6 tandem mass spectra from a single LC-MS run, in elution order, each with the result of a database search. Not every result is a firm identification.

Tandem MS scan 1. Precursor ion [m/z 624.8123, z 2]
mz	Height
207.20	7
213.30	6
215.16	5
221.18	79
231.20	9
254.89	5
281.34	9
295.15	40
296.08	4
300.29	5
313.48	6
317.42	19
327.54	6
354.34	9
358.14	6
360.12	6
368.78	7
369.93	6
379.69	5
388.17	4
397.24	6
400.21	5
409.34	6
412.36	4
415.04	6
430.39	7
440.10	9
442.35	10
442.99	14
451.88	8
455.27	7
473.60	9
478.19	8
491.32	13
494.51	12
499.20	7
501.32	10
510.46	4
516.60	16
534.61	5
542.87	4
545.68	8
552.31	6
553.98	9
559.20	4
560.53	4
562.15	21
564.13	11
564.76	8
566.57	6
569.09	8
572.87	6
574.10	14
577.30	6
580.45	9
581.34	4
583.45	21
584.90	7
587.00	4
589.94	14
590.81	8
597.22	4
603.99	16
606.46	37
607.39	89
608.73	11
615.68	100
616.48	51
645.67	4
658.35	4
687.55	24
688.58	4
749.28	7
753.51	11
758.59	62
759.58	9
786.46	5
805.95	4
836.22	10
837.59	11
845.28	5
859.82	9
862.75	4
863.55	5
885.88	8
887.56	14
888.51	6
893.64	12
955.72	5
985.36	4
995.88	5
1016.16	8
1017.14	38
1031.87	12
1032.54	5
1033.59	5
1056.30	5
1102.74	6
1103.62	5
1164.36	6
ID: MTQ[Deamidated]EAADAIVAK - 0.98
Fragment matches:
b_2-H2O+ 215.16
y_3+ 317.42
y_4+ 430.39
b_4+ 491.32
y_5+ 501.32
precursor-H2O++ 615.68
y_6+ 616.48
y_7+ 687.55
y_7+ 13C 688.58
y_8+ 758.59
y_8+ 13C 759.58
y_9+ 887.56
y_9+ 13C 888.51
b_11+ 1102.74
b_11+ 13C 1103.62

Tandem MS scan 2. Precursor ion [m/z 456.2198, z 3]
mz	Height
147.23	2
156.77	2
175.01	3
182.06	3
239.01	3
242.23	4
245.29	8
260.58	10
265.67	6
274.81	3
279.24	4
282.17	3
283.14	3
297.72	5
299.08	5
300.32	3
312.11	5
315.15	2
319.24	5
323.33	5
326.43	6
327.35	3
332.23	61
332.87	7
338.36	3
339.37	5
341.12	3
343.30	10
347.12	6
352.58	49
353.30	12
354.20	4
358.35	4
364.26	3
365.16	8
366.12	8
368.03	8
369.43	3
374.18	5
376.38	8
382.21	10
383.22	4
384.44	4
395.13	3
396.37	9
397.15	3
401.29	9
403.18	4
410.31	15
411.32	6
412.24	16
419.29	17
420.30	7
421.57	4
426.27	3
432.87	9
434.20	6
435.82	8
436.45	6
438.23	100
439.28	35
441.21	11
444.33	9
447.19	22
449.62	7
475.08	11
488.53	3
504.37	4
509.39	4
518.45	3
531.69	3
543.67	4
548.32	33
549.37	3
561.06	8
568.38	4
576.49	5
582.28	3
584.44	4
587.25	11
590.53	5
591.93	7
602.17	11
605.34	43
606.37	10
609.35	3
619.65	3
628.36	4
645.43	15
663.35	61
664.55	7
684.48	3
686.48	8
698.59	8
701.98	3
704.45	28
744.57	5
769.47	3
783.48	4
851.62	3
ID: SM[Oxidation]LKNNGDMVLQ as its M+1 isotope - 0.45 or PFGVFGEGEGNTR - 0.05
Fragment matches (best match):
y_1+ 147.23
b_6++ 352.58
y_5+ 605.34
y_5+ 13C 606.37
b_6-H2O+ 686.48
b_6+ 704.45

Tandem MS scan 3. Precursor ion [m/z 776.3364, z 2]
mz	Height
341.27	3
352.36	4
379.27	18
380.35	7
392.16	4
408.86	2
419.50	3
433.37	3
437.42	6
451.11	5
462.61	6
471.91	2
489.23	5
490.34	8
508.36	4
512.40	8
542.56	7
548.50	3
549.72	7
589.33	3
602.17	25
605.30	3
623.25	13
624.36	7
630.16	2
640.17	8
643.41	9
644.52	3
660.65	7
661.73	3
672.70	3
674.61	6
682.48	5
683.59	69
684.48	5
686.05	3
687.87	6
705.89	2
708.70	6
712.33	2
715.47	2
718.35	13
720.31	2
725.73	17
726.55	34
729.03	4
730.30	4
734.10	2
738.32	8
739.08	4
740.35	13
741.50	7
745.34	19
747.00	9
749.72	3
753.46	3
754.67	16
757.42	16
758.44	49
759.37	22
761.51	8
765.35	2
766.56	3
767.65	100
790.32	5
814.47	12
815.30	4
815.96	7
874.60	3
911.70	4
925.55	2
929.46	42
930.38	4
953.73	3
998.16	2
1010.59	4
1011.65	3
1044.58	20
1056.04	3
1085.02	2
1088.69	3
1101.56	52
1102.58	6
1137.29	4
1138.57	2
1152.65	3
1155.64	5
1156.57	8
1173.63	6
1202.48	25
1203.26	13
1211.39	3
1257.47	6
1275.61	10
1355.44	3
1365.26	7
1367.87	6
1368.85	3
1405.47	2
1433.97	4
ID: VSYTGDN[Deamidated]GNTYTMK - 0.99
Fragment matches:
y_3+ 379.27
b_4-H2O+ 433.37
b_5-H2O+ 490.34
b_5+ 508.36
b_6-H2O+ 605.30
b_6+ 623.25
b_6+ 13C 624.36
y_5+ 643.41
y_5+ 13C 644.52
y_12++ 683.59
b_7-H2O+ 720.31
b_7+ 738.32
y_6-NH3+ 740.35
y_6-NH3+ 13C 741.50
y_6+ 757.42
precursor-H2O++ 767.65
y_7+ 814.47
y_7+ 13C 815.30
y_8+ 929.46
y_8+ 13C 930.38
b_10+ 1010.59
b_10+ 13C 1011.65
y_9+ 1044.58
y_10+ 1101.56
y_10+ 13C 1102.58
b_11-NH3+ 1156.57
b_11+ 1173.63
y_11+ 1202.48
b_12-NH3+ 1257.47

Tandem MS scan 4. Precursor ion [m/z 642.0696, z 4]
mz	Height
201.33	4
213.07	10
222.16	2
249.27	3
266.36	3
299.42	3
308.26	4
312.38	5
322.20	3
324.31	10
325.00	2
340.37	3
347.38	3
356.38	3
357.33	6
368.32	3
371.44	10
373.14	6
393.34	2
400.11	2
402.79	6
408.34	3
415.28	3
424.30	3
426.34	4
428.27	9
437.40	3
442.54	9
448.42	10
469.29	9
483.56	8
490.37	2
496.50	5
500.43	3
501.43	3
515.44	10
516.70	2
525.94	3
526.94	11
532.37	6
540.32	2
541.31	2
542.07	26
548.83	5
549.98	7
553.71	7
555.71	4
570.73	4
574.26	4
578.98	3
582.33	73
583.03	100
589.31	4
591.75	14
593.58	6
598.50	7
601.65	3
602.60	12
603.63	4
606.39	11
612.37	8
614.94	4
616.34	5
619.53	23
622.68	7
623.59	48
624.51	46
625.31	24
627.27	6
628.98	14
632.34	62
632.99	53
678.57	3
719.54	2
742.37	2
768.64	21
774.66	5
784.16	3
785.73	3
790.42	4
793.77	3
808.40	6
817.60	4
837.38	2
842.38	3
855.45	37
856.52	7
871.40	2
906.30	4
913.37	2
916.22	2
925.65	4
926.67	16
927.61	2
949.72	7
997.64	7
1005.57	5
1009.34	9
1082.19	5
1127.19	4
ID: GYTDAALYNISITKWFPDWFR as its M+1 isotope - 0.35 or GYTDAALYN[Deamidated]ISITKWFPDWFR - 0.05
Fragment matches (best match):
b_10++ 542.07
y_8++ 591.75
y_4-NH3+ 606.39
y_4+ 623.59
b_12-H2O++ 632.99
b_8+ or y_13++ 855.45

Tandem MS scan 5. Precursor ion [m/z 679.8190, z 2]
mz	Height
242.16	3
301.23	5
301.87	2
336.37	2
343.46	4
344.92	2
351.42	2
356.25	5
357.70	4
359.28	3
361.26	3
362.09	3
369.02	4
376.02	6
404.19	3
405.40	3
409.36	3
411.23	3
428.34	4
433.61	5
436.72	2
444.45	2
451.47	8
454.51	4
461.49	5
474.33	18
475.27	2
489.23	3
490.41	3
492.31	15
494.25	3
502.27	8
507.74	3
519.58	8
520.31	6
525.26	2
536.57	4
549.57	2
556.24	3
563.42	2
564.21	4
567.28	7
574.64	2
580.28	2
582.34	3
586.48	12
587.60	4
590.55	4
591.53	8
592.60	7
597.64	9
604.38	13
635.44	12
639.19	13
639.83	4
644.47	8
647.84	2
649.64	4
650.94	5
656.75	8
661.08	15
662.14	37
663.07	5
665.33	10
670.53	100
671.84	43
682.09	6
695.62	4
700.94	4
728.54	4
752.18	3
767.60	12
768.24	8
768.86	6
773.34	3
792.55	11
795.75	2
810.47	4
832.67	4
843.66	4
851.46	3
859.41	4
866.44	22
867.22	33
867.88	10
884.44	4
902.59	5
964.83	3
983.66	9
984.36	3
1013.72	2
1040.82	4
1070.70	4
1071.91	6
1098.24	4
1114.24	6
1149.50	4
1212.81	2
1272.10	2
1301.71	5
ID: ADTGFVDYINDK as its M+1 isotope - 0.99
Fragment matches:
y_3-NH3+ 359.28
b_5-H2O+ 474.33
b_5-H2O+ 13C 475.27
b_5+ 492.31
y_10++ 586.48
b_6+ 591.53
precursor-H2O++ 670.53
y_6+ 767.60
b_8-H2O+ 851.46
y_7+ 866.44
y_8+ 1013.72
y_9+ 1070.70

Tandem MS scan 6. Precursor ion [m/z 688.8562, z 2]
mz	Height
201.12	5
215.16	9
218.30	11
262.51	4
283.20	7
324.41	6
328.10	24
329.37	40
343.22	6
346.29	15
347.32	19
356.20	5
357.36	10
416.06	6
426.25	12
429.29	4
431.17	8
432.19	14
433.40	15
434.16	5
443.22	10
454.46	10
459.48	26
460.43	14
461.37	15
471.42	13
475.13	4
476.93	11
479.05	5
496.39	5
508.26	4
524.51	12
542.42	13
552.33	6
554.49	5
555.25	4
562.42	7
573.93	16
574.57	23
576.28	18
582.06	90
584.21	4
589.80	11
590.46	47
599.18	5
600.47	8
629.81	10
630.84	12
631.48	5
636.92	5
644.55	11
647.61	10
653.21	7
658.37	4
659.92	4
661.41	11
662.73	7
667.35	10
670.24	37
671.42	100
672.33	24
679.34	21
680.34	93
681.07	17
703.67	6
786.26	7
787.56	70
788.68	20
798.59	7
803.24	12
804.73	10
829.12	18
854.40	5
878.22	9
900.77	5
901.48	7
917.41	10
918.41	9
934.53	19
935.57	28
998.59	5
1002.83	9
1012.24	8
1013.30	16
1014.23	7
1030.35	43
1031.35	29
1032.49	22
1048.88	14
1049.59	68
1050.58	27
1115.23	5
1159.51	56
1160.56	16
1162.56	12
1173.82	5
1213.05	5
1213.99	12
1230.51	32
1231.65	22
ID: DVIDFVNN[Deamidated]IQAK - 0.70 or DVIDFVNNIQ[Deamidated]AK - 0.20 or DVIDFVN[Deamidated]NIQAK - 0.10
Fragment matches (best match):
y_2-NH3+ 201.12
b_2+ 215.16
y_2+ 218.30
b_3+ 328.10
y_3+ 346.29
b_4+ 443.22
y_4+ 459.48
a_5+ 562.42
y_5+ 574.57
y_10++ 582.06
b_5+ 590.46
y_11++ 631.48
b_6-H2O+ or y_6-NH3+ 671.42
precursor-H2O++ 680.34
b_7-NH3+ 786.26
y_7+ 787.56
y_7+ 13C 788.68
b_7+ 803.24
b_8-NH3+ 901.48
y_8+ 934.53
y_9+ 1049.59
y_9+ 13C 1050.58
b_10+ 1159.51
b_10+ 13C 1160.56
y_10+ 1162.56
b_11+ 1230.51
b_11+ 13C 1231.65

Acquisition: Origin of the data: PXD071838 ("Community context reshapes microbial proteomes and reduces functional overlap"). For digestion, trypsin was used. Peptides were fragmented with CID. Low-resolution MS/MS; allow 0.5 m/z on fragment masses.